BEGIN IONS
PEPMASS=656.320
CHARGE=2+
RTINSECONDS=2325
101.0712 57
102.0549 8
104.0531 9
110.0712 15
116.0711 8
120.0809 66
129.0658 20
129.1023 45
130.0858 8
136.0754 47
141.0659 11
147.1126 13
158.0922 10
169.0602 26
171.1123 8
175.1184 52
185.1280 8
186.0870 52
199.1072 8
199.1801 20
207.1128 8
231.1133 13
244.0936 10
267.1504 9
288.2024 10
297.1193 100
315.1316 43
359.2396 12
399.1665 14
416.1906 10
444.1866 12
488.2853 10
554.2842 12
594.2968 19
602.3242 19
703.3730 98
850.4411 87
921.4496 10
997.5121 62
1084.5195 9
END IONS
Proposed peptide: EGQFFTNEAIR - high
PTMs: none | Explained intensity: 71% | Cleavages seen: 8 of 10 | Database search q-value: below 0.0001 | Organism: Diaphorina citri | Order not fixed by the main ion series: E1-Q3
Peaks accounted for:
ion	m/z
Q immonium	101.0712
a1	102.0549
F immonium	120.0809
y1-17	158.0922
b2-18	169.0602
y1	175.1184
internal-AI	185.1280
internal-GQ	186.0870
internal-NE	244.0936
y2	288.2024
b3-18	297.1193
b3	315.1316
y3	359.2396
b4-18	444.1866
y4	488.2853
y9-18^2	554.2842
y5	602.3242
y6	703.3730
y7	850.4411
y8	997.5121

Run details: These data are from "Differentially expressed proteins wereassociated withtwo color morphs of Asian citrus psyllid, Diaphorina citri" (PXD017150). Species sampled: Diaphorina citri. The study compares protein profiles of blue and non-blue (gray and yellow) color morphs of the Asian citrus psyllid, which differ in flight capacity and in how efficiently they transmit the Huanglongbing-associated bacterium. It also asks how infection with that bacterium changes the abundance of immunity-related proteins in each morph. The protease used was trypsin. Spectra from Q Exactive.